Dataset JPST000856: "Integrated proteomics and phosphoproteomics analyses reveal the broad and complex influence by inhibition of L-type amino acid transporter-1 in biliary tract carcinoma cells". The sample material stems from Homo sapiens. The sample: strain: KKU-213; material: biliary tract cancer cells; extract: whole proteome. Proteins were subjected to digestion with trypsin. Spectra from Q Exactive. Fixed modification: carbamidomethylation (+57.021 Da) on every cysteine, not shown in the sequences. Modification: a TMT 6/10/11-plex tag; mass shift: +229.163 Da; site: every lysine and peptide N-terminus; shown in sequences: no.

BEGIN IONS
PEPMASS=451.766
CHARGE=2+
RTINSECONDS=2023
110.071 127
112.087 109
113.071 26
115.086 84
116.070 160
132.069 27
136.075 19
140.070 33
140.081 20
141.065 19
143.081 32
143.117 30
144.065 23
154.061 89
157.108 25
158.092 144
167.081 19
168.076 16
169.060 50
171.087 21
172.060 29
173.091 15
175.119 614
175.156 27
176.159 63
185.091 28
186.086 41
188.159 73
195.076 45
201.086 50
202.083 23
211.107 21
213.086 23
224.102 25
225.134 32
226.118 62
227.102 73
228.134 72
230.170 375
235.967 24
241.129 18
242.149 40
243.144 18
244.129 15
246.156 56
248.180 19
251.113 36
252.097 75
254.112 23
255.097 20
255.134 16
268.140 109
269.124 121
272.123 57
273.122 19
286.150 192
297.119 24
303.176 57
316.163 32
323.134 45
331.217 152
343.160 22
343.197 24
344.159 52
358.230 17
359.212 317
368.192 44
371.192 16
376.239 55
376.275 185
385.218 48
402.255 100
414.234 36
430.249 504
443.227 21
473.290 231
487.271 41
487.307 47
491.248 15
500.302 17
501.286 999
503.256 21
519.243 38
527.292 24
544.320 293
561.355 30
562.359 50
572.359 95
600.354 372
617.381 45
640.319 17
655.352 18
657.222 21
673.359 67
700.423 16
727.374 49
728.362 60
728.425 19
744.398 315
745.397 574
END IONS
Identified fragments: 112.087 R-NH3 immonium | 157.108 y1-H2O | 158.092 y1-NH3 | 175.119 y1 | 186.086 internal AGG | 228.134 internal GGL | 230.170 cleaved tag | 331.217 a1 | 359.212 b1 | 385.218 y4-NH3 | 402.255 a2 | 430.249 b2 | 501.286 b3 | 527.292 y6-NH3 | 544.320 y6
Plausible peptides:
#1 Q(deam)AAGGLR: 80%